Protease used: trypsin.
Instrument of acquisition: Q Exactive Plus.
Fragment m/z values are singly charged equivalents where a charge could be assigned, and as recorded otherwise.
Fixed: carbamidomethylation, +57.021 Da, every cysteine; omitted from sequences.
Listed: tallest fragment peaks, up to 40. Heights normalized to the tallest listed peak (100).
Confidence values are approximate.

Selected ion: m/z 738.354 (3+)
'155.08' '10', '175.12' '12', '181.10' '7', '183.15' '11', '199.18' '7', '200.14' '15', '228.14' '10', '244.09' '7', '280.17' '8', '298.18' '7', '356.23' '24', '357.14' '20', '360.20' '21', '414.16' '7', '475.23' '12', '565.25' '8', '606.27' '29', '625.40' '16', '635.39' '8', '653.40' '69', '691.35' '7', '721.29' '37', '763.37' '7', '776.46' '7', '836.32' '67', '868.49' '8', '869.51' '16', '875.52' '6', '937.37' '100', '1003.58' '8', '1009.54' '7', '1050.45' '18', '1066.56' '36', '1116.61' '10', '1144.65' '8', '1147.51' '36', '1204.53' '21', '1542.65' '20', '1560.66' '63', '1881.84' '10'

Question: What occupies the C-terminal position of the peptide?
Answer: Arginine (R).

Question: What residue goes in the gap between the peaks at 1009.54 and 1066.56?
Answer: Difference 57.02, in line with glycine (G) (residue mass 57.02).

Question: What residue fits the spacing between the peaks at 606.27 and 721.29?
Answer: The spacing comes out at 115.02. That corresponds to aspartate (D), residue mass 115.03.

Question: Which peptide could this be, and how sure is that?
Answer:
* KAGVPTVPGSDGPLTDDMDANR | confident

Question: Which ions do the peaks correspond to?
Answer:
  155.08 int. PG
  175.12 y1
  200.14 b2
  228.14 int. AGV
  280.17 int. VPT-H2O
  298.18 int. VPT
  356.23 b4
  357.14 int. PGSD
  360.20 y3
  414.16 int. PGSDG
  475.23 y4
  565.25 y10-H2O(2+)
  606.27 y5
  625.40 a7
  635.39 b7-H2O
  653.40 b7
  721.29 y6
  836.32 y7
  937.37 y8
  1009.54 b11
  1050.45 y9
  1066.56 b12
  1147.51 y10
  1204.53 y11
  1542.65 y15-H2O
  1560.66 y15

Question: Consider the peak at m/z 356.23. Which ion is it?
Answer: At m/z 356.23 the ion is b4, which denotes the first 4 residues (KAGV), charge 1+.